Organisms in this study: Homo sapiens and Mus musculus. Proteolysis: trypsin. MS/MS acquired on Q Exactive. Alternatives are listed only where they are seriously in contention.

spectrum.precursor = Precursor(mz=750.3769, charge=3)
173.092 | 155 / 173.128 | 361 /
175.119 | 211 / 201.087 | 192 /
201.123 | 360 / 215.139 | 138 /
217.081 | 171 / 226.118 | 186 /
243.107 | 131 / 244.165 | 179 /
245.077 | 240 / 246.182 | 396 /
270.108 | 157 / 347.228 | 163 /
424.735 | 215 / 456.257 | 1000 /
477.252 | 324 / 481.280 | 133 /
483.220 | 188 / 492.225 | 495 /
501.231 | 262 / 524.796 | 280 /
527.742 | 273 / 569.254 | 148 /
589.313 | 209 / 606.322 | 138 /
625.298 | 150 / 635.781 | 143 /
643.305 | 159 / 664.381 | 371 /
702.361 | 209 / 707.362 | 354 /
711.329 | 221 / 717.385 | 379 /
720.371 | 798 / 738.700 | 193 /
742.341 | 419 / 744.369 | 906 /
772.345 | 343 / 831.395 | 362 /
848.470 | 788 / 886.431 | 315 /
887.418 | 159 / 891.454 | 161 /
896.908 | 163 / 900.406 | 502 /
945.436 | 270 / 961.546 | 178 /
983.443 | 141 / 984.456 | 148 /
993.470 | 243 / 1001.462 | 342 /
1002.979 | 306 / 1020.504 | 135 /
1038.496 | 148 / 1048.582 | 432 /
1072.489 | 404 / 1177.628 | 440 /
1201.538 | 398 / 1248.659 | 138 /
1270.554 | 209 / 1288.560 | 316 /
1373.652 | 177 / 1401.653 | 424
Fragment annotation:
prec-H2O(3+): 744.369
y6: 720.371
y7: 848.470
b7: 900.406
b8-H2O(2+): 492.225
y10: 1177.628
y9: 1048.582
b12: 1401.653
b9: 1072.489
b10: 1201.538
y2: 246.182
SI-CO internal: 173.128
SI internal: 201.123
y18(3+): 707.362
b6: 772.345
b8: 1001.462
b11: 1288.560
b15(2+): 886.431
y9(2+): 524.796
b9-H2O(2+): 527.742
b8(2+): 501.231
b17-H2O(2+): 993.470
DE internal: 245.077
y7(2+): 424.735
b11-H2O: 1270.554
y6-H2O: 702.361
y10(2+): 589.313
AE internal: 201.087
y8: 961.546
a12: 1373.652
ES internal: 217.081
y3: 347.228
b5: 643.305
TA internal: 173.092
b5-H2O: 625.298
b11-H2O(2+): 635.781
b8-H2O: 983.443
y5: 606.322
a2: 215.139
y11: 1248.659
y8(2+): 481.280
NQ internal: 243.107
ID: ELRDEEQTAESIKNQMTVK
Confidence in the match: 99%
Modified residues: none
Mass error: +3.7 ppm
Share of listed intensity explained: 69%
Bond coverage: 14 of 18
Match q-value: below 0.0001
Stretches of unproven order: L2-E5, V18-K19